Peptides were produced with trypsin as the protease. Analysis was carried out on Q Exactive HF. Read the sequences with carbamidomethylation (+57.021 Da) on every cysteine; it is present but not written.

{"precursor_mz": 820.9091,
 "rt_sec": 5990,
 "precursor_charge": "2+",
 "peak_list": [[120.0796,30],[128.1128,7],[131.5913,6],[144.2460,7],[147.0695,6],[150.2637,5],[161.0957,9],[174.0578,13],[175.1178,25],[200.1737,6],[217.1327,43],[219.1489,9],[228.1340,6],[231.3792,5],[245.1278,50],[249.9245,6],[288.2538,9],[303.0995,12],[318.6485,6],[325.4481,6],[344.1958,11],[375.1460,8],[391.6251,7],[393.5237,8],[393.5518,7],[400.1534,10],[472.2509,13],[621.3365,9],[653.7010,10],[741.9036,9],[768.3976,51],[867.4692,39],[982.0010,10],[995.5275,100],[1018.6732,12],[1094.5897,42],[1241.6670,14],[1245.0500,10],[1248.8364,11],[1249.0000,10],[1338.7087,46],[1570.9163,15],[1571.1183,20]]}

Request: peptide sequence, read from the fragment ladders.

Neutral precursor mass: 1639.804 Da, from m/z 820.9091 at charge 2+.

y series from the C-terminal end, starting value H2O + H+ (19.018):
y1 175.1178: +156.1000 = R
y 621.3365: +446.2187 = a stretch of undetermined residues
y 768.3976: +147.0611 = F
y 867.4692: +99.0716 = V
y 995.5275: +128.0583 = Q
y 1094.5897: +99.0622 = V
y 1241.6670: +147.0773 = F
y 1338.7087: +97.0417 = P
From: last y ion; to: whole peptide (MH+); difference: 302.10 = a stretch of undetermined residues

b ions read from the N-terminal end; the starting point is a proton (1.007):
b1 174.0578: +173.0505 = M with the terminal +42.01
b2 303.0995: +129.0417 = E
b3 400.1534: +97.0539 = P

These singly charged ions give only part of the sequence: [Acetyl]-MEPFVQVF<gap 446.2187>R.

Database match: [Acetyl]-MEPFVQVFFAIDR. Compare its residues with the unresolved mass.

446.2187 Da is FAID, whose residues add up to 446.217.
Calculated mass 1639.807 Da; observed 1639.804 Da.

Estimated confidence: 99%
Fragment ions: 175.1178 y1; 621.3365 y5; 768.3976 y6; 867.4692 y7; 995.5275 y8; 1094.5897 y9; 1241.6670 y10; 1338.7087 y11; 174.0578 b1; 303.0995 b2; 400.1534 b3; 217.1327 internal PF-CO; 228.1340 internal VQ; 245.1278 internal PF; 344.1958 internal PFV; 472.2509 internal PFVQ; 120.0796 immonium F